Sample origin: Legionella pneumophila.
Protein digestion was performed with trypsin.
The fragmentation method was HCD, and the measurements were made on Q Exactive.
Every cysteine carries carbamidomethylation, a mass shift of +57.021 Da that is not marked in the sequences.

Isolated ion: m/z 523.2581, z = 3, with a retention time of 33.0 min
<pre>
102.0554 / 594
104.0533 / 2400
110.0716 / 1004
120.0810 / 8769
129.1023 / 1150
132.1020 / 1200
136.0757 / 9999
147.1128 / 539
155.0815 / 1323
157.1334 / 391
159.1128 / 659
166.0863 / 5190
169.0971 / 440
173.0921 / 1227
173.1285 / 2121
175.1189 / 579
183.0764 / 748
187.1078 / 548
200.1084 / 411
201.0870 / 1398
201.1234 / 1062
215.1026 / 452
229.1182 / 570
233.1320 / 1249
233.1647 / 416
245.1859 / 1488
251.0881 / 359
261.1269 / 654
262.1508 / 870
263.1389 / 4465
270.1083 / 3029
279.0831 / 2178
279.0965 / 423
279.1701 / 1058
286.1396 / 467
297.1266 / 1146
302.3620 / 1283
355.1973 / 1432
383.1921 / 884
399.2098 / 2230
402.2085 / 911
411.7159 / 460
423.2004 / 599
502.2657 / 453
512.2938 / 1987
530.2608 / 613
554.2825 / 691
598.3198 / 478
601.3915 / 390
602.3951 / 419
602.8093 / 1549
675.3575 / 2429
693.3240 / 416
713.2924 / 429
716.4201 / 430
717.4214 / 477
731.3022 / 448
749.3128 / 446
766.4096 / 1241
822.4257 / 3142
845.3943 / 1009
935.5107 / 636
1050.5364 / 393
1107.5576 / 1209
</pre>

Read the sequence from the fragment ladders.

The 3+ precursor ion, m/z 523.2581, has neutral mass 1566.752 Da.

y ladder, starting at 19.018 for water plus a proton, read from the C-terminus:
y1 175.1189: +156.1011 = R
y2 262.1508: +87.0319 = S
y3 399.2098: +137.0590 = H
y4 512.2938: +113.0840 = L/I
y5 675.3575: +163.0637 = Y
y6 822.4257: +147.0682 = F
y7 935.5107: +113.0850 = L/I
y8 1050.5364: +115.0257 = D
y9 1107.5576: +57.0212 = G
From the last y ion to the intact peptide (MH+): 460.20 = unidentified residues

Partial sequence: (460.20 Da)GDLFYLHSR. Each L may be isoleucine.

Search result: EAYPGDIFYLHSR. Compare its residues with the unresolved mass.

EAYP accounts for the 460.20 gap (calc. 460.196).
Calculated mass 1566.747 Da; observed 1566.752 Da.

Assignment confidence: 99%
Explained peaks:
136.0757: imm(Y)
120.0810: imm(F)
822.4257: y6
270.1083: internal PGD
675.3575: y5
399.2098: y3
512.2938: y4
602.8093: y10²⁺
201.0870: b2
155.0815: internal PG
173.0921: a2
1107.5576: y9
201.1234: internal DI-CO
110.0716: imm(H)
402.2085: y10³⁺
383.1921: internal PGDI
262.1508: y2
183.0764: b2-H2O
554.2825: y9²⁺
935.5107: y7
530.2608: internal PGDIF
102.0554: a1
175.1189: y1
229.1182: internal DI
286.1396: internal GDI
411.7159: y6²⁺
693.3240: internal PGDIFY
200.1084: y3²⁺
1050.5364: y8